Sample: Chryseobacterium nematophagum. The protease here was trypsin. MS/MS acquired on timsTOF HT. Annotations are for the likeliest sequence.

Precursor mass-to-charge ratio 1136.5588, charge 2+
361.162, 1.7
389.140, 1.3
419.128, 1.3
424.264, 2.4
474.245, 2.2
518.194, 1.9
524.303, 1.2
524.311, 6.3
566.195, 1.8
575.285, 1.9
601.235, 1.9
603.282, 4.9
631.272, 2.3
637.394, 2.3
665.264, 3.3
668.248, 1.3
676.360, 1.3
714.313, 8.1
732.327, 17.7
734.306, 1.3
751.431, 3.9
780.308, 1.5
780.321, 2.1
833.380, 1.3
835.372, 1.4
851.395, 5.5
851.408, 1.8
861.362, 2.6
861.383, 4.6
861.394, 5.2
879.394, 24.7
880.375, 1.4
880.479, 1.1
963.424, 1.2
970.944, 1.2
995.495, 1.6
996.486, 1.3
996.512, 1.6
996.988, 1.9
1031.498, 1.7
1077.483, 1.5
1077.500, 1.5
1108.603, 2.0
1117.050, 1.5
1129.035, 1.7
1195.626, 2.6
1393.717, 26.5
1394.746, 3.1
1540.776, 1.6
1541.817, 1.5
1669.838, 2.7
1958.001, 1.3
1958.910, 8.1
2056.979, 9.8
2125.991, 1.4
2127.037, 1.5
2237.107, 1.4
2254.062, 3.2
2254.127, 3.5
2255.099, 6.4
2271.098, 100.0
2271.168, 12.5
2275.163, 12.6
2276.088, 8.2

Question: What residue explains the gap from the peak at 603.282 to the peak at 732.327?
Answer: With a residue mass of 129.043, glutamate (E) matches the gap of 129.045.

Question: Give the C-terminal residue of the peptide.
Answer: Lysine (K).

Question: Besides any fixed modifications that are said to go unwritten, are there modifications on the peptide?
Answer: Yes, the following: carbamidomethylation on C4.

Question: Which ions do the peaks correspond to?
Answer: [(524.311, "y4"), (637.394, "y5"), (751.431, "y6"), (880.479, "y7"), (995.495, "y8"), (1108.603, "y9"), (1195.626, "y10"), (1393.717, "y12"), (1540.776, "y13"), (1669.838, "y14"), (1958.910, "y16"), (474.245, "b4"), (603.282, "b5"), (732.327, "b6"), (879.394, "b7"), (1077.500, "b9"), (2125.991, "b18"), (970.944, "y16-18^2"), (714.313, "b6-18"), (861.383, "b7-18"), (575.285, "a5"), (851.395, "a7"), (518.194, "internal VC(cam)EE"), (566.195, "internal C(cam)EEF")]

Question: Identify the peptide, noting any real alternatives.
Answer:
1) TIVC(cam)EEFPTSIDENITYIK, confident